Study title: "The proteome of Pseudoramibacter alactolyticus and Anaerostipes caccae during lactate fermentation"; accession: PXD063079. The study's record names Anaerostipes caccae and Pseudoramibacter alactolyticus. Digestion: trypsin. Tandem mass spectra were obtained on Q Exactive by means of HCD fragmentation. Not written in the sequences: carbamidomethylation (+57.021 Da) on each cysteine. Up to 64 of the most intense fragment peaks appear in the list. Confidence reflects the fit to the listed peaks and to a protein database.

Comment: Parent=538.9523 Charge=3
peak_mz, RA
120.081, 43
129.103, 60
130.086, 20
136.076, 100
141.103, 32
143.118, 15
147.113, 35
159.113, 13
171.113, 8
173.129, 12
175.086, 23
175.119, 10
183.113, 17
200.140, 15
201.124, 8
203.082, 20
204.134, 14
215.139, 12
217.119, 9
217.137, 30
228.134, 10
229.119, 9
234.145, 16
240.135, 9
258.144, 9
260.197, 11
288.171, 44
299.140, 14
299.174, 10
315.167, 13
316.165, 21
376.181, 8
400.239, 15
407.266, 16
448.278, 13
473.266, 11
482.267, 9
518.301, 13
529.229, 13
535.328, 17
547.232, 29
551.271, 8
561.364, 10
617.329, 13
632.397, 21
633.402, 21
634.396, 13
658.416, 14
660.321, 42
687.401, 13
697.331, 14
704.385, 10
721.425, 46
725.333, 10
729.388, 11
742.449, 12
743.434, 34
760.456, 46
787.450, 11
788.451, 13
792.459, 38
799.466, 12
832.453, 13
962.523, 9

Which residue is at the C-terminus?
The residue is lysine (K).

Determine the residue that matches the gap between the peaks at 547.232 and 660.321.
The spacing comes out at 113.089. That corresponds to leucine or isoleucine (L/I), residue mass 113.084.

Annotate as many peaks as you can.
147.113 y1 +K | 260.197 y2 +L | 407.266 y3 +F | 204.134 y3^2 | 535.328 y4 +Q | 634.396 y5 +V | 721.425 y6 +S | 792.459 y7 +A | 547.232 b5 | 660.321 b6 +I | 129.103 y1-H2O | 130.086 y1-NH3 | 518.301 y4-NH3 | 529.229 b5-H2O | 240.135 ASV-H2O internal | 258.144 ASV internal | 315.167 SVQ internal | 120.081 imm(F) | 136.076 imm(Y)

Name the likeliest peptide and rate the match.
- SSDKEIYASVQFLK 0.99

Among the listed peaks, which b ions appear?
b5 and b6.